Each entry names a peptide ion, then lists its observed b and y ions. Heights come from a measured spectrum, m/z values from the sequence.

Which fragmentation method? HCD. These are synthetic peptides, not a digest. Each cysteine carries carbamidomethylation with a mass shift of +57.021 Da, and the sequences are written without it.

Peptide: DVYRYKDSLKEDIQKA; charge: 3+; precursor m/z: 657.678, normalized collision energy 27
m/z: 215.103 Int.: 8.7 b2
m/z: 218.150 Int.: 41.3 y2
m/z: 346.208 Int.: 4.4 y3
m/z: 416.232 Int.: 6.1 y7^2
m/z: 459.293 Int.: 8.5 y4
m/z: 470.730 Int.: 6.4 b7^2
m/z: 514.246 Int.: 5.6 b8^2
m/z: 516.290 Int.: 27.3 y9^2
m/z: 570.788 Int.: 6.9 b9^2
m/z: 634.835 Int.: 17.2 b10^2
m/z: 697.330 Int.: 5.4 b5
m/z: 699.357 Int.: 6.6 b11^2
m/z: 703.362 Int.: 13.0 y6
m/z: 756.870 Int.: 31.3 b12^2
m/z: 813.412 Int.: 40.8 b13^2
m/z: 825.425 Int.: 4.7 b6
m/z: 831.457 Int.: 11.5 y7
m/z: 877.441 Int.: 100.0 b14^2
m/z: 878.965 Int.: 9.7 y14^2
m/z: 940.452 Int.: 21.3 b7
m/z: 1140.568 Int.: 7.5 b9

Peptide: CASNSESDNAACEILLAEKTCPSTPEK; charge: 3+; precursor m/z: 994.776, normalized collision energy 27
m/z: 232.075 Int.: 69.7 b2
m/z: 319.107 Int.: 39.5 b3
m/z: 373.208 Int.: 48.6 y3
m/z: 520.182 Int.: 17.1 b5
m/z: 624.300 Int.: 14.5 y11^2
m/z: 658.341 Int.: 34.4 y6
m/z: 680.842 Int.: 16.7 y12^2
m/z: 919.419 Int.: 33.1 y8
m/z: 938.463 Int.: 21.0 y16^2
m/z: 973.982 Int.: 36.8 y17^2
m/z: 1009.500 Int.: 17.5 y18^2
m/z: 1047.514 Int.: 16.9 y9
m/z: 1066.522 Int.: 34.0 y19^2
m/z: 1124.035 Int.: 37.0 y20^2
m/z: 1167.551 Int.: 100.0 y21^2
m/z: 1176.557 Int.: 19.8 y10
m/z: 1232.073 Int.: 57.1 y22^2
m/z: 1247.594 Int.: 37.5 y11
m/z: 1275.589 Int.: 91.7 y23^2
m/z: 1332.610 Int.: 44.6 y24^2
m/z: 1360.678 Int.: 29.1 y12
m/z: 1376.126 Int.: 79.0 y25^2

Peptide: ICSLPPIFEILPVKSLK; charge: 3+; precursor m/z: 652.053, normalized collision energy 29
m/z: 147.113 Int.: 1.6 y1
m/z: 260.197 Int.: 0.5 y2
m/z: 274.122 Int.: 11.0 b2
m/z: 336.226 Int.: 1.1 y6^2
m/z: 347.229 Int.: 1.8 y3
m/z: 361.154 Int.: 6.8 b3
m/z: 392.768 Int.: 0.8 y7^2
m/z: 449.310 Int.: 0.4 y8^2
m/z: 474.238 Int.: 2.3 b4
m/z: 475.324 Int.: 0.8 y4
m/z: 513.832 Int.: 0.3 y9^2
m/z: 571.291 Int.: 1.3 b5
m/z: 574.392 Int.: 0.4 y5
m/z: 587.366 Int.: 1.7 y10^2
m/z: 643.908 Int.: 0.4 y11^2
m/z: 668.344 Int.: 1.1 b6
m/z: 671.445 Int.: 14.7 y6
m/z: 692.434 Int.: 3.8 y12^2
m/z: 740.961 Int.: 100.0 y13^2
m/z: 781.428 Int.: 4.5 b7
m/z: 784.529 Int.: 5.1 y7
m/z: 797.503 Int.: 4.7 y14^2
m/z: 841.019 Int.: 12.8 y15^2
m/z: 897.613 Int.: 3.4 y8
m/z: 921.034 Int.: 7.1 y16^2
m/z: 928.496 Int.: 0.7 b8
m/z: 1026.656 Int.: 2.8 y9
m/z: 1057.539 Int.: 2.6 b9
m/z: 1170.623 Int.: 0.5 b10
m/z: 1173.724 Int.: 3.5 y10
m/z: 1286.808 Int.: 0.7 y11
m/z: 1383.861 Int.: 3.1 y12
m/z: 1480.914 Int.: 1.9 y13

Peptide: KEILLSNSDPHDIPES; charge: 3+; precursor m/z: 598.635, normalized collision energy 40
m/z: 106.050 Int.: 100.0 y1
m/z: 235.092 Int.: 8.0 y2
m/z: 258.145 Int.: 33.0 b2
m/z: 299.202 Int.: 7.7 b5^2
m/z: 332.145 Int.: 42.3 y3
m/z: 371.229 Int.: 54.4 b3
m/z: 484.313 Int.: 52.9 b4
m/z: 597.397 Int.: 42.9 b5
m/z: 617.825 Int.: 11.0 b11^2
m/z: 675.338 Int.: 52.7 b12^2
m/z: 684.429 Int.: 7.5 b6
m/z: 885.504 Int.: 5.4 b8
m/z: 1000.531 Int.: 50.3 b9

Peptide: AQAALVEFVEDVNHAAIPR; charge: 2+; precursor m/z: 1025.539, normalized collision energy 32
m/z: 175.119 Int.: 18.5 y1
m/z: 200.103 Int.: 46.9 b2
m/z: 271.140 Int.: 81.2 b3
m/z: 272.172 Int.: 77.3 y2
m/z: 342.177 Int.: 61.3 b4
m/z: 385.256 Int.: 13.9 y3
m/z: 455.261 Int.: 43.5 b5
m/z: 456.293 Int.: 21.9 y4
m/z: 527.330 Int.: 26.3 y5
m/z: 554.330 Int.: 15.8 b6
m/z: 561.289 Int.: 3.5 y10^2
m/z: 664.389 Int.: 16.8 y6
m/z: 683.372 Int.: 11.1 b7
m/z: 684.357 Int.: 11.3 y12^2
m/z: 748.878 Int.: 4.2 y13^2
m/z: 778.432 Int.: 30.4 y7
m/z: 798.412 Int.: 9.8 y14^2
m/z: 830.441 Int.: 10.2 b8
m/z: 854.954 Int.: 7.4 y15^2
m/z: 877.500 Int.: 49.7 y8
m/z: 890.473 Int.: 8.5 y16^2
m/z: 925.992 Int.: 8.3 y17^2
m/z: 929.509 Int.: 4.5 b9
m/z: 992.527 Int.: 41.3 y9
m/z: 1121.570 Int.: 83.9 y10
m/z: 1220.638 Int.: 60.1 y11
m/z: 1367.707 Int.: 83.0 y12
m/z: 1496.749 Int.: 100.0 y13
m/z: 1523.749 Int.: 4.2 b14
m/z: 1594.786 Int.: 3.6 b15
m/z: 1595.818 Int.: 65.0 y14
m/z: 1665.823 Int.: 5.1 b16
m/z: 1708.902 Int.: 18.4 y15
m/z: 1778.907 Int.: 6.2 b17
m/z: 1779.939 Int.: 14.7 y16
m/z: 1850.976 Int.: 6.1 y17

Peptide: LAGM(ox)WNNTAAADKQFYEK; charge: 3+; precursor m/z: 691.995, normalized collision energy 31
m/z: 147.113 Int.: 40.6 y1
m/z: 185.128 Int.: 71.3 b2
m/z: 242.150 Int.: 48.3 b3
m/z: 276.155 Int.: 22.9 y2
m/z: 389.185 Int.: 20.9 b4
m/z: 439.219 Int.: 13.9 y3
m/z: 514.756 Int.: 10.7 y8^2
m/z: 550.275 Int.: 14.1 y9^2
m/z: 586.287 Int.: 32.6 y4
m/z: 636.317 Int.: 12.3 y11^2
m/z: 693.338 Int.: 49.3 y12^2
m/z: 714.346 Int.: 11.5 y5
m/z: 750.360 Int.: 52.1 y13^2
m/z: 818.383 Int.: 8.6 b15^2
m/z: 842.441 Int.: 10.1 y6
m/z: 843.400 Int.: 100.0 y14^2
m/z: 945.428 Int.: 50.3 y16^2
m/z: 957.468 Int.: 44.5 y7
m/z: 975.435 Int.: 28.6 b9
m/z: 980.947 Int.: 18.4 y17^2
m/z: 1028.505 Int.: 49.3 y8
m/z: 1099.542 Int.: 47.5 y9
m/z: 1170.579 Int.: 30.8 y10
m/z: 1271.627 Int.: 9.7 y11

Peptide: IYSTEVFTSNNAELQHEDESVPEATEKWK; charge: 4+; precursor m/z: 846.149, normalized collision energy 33
m/z: 147.113 Int.: 12.9 y1
m/z: 277.155 Int.: 46.3 b2
m/z: 333.192 Int.: 19.6 y2
m/z: 364.187 Int.: 10.3 b3
m/z: 461.287 Int.: 14.8 y3
m/z: 494.759 Int.: 95.4 y8^2
m/z: 562.265 Int.: 3.3 y14^3
m/z: 590.330 Int.: 7.9 y4
m/z: 594.277 Int.: 8.7 b5
m/z: 691.377 Int.: 11.1 y5
m/z: 693.345 Int.: 6.6 b6
m/z: 762.414 Int.: 23.1 y6
m/z: 842.894 Int.: 10.0 y14^2
m/z: 891.457 Int.: 16.7 y7
m/z: 941.461 Int.: 4.1 b8
m/z: 963.466 Int.: 8.2 y16^2
m/z: 988.510 Int.: 100.0 y8
m/z: 1027.987 Int.: 5.2 y17^2
m/z: 1028.494 Int.: 7.5 b9
m/z: 1063.505 Int.: 7.4 y18^2
m/z: 1087.578 Int.: 4.5 y9
m/z: 1120.527 Int.: 7.2 y19^2
m/z: 1174.610 Int.: 6.1 y10
m/z: 1177.548 Int.: 8.4 y20^2
m/z: 1221.064 Int.: 11.7 y21^2
m/z: 1271.588 Int.: 16.1 y22^2
m/z: 1345.122 Int.: 12.7 y23^2
m/z: 1346.106 Int.: 9.3 b24^2
m/z: 1418.680 Int.: 5.8 y12
m/z: 1684.781 Int.: 5.8 y14

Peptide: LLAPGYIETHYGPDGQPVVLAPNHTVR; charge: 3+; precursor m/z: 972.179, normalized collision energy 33
m/z: 175.119 Int.: 19.2 y1
m/z: 227.175 Int.: 95.8 b2
m/z: 274.187 Int.: 3.1 y2
m/z: 298.213 Int.: 14.7 b3
m/z: 362.198 Int.: 14.5 y6^2
m/z: 375.235 Int.: 3.9 y3
m/z: 397.717 Int.: 6.6 y7^2
m/z: 503.793 Int.: 4.6 y9^2
m/z: 512.294 Int.: 5.6 y4
m/z: 601.854 Int.: 16.1 y11^2
m/z: 626.337 Int.: 5.7 y5
m/z: 723.390 Int.: 100.0 y6
m/z: 792.888 Int.: 5.9 b15^2
m/z: 794.427 Int.: 58.1 y7
m/z: 907.511 Int.: 62.5 y8
m/z: 979.006 Int.: 6.4 y18^2
m/z: 1006.579 Int.: 52.4 y9
m/z: 1029.529 Int.: 6.7 y19^2
m/z: 1094.051 Int.: 5.0 y20^2
m/z: 1105.648 Int.: 8.7 y10
m/z: 1150.593 Int.: 6.0 y21^2
m/z: 1202.700 Int.: 58.8 y11
m/z: 1260.635 Int.: 7.1 y23^2
m/z: 1309.161 Int.: 22.8 y24^2
m/z: 1344.680 Int.: 5.0 y25^2
m/z: 1599.860 Int.: 4.7 y15
m/z: 1656.882 Int.: 12.9 y16

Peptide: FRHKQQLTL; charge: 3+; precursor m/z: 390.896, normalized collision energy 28
m/z: 132.102 Int.: 100.0 y1
m/z: 221.121 Int.: 3.8 b3^2
m/z: 233.150 Int.: 36.4 y2
m/z: 285.169 Int.: 14.9 b4^2
m/z: 304.177 Int.: 68.8 b2
m/z: 349.198 Int.: 14.4 b5^2
m/z: 413.228 Int.: 39.4 b6^2
m/z: 434.256 Int.: 3.4 y7^2
m/z: 441.236 Int.: 62.5 b3
m/z: 469.770 Int.: 65.9 b7^2
m/z: 520.293 Int.: 65.2 b8^2
m/z: 569.331 Int.: 10.3 b4
m/z: 697.389 Int.: 9.3 b5
m/z: 825.448 Int.: 9.0 b6